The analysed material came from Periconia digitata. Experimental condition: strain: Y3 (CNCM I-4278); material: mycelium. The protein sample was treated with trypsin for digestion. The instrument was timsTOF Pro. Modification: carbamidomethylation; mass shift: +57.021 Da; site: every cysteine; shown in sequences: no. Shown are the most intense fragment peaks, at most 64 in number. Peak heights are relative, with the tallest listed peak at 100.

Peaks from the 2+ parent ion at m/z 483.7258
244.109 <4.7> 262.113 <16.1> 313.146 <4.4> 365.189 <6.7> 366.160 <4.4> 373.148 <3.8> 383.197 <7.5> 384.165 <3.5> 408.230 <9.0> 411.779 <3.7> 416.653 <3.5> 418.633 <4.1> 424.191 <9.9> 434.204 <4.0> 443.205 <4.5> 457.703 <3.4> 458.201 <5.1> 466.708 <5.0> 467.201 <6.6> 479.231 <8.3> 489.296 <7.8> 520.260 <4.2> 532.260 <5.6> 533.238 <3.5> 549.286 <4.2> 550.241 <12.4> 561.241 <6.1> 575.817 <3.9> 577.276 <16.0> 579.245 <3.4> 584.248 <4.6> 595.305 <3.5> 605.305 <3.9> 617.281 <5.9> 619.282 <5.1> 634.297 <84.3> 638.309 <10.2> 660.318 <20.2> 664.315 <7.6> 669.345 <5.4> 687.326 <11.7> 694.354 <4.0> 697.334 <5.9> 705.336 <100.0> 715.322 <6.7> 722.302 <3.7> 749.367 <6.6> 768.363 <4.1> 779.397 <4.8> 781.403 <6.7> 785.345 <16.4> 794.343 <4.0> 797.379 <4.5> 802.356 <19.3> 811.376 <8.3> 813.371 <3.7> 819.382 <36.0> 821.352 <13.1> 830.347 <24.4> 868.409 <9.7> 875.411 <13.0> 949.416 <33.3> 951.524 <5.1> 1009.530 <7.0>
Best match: FNAGGHINH (99%)
Mods: none
Monoisotopic mass: 965.4468 Da
Precursor mass error: -10.0 ppm
Explained intensity: 48%
Bonds covered: 8 of 8
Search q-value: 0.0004
Protein match: Superoxide dismutase (PDIGIT_LOCUS9213, A0A9W4UK25)
Position in protein: 102-110
Specificity: one end was not made by the enzyme
Identified fragments:
- y7, 705.336
- y6, 634.297
- y8, 819.382
- y8-17, 802.356
- b2, 262.113
- y5, 577.276
- b8, 811.376
- y3, 383.197
- y3-18, 365.189
- y6-17, 617.281
- b7, 697.334
- b2-18, 244.109
- b6, 584.248
- y4, 520.260
- b8-17, 794.343
- b4-17, 373.148